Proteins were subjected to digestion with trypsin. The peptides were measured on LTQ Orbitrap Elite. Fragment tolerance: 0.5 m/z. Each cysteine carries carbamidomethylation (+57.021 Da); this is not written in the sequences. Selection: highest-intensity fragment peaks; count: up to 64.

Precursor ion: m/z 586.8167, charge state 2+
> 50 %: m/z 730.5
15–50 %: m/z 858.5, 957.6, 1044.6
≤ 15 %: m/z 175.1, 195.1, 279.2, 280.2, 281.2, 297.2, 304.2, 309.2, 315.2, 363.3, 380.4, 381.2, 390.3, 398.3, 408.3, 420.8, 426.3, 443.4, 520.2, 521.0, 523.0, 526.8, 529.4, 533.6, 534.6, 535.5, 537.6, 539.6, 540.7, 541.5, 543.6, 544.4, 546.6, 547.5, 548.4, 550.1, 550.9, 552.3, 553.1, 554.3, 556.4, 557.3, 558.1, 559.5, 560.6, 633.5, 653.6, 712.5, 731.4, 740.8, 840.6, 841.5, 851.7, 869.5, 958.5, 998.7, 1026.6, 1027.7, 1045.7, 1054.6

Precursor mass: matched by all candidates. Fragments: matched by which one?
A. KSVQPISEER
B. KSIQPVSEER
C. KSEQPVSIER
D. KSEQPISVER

A.

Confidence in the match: 99%
Explained peaks: y2 = 304.2 | y4 = 520.2 | y5 = 633.5 | y6 = 730.5 | y7 = 858.5 | y8 = 957.6 | y9 = 1044.6 | b3 = 315.2 | b4 = 443.4 | b8 = 869.5 | b9 = 998.7 | y7-18 = 840.6 | y9-18 = 1026.6 | b4-17 = 426.3 | b8-18 = 851.7 | y4 M+1 = 521.0 | y6 M+1 = 731.4 | y8 M+1 = 958.5 | y9-18 M+1 = 1027.7 | y9 M+1 = 1045.7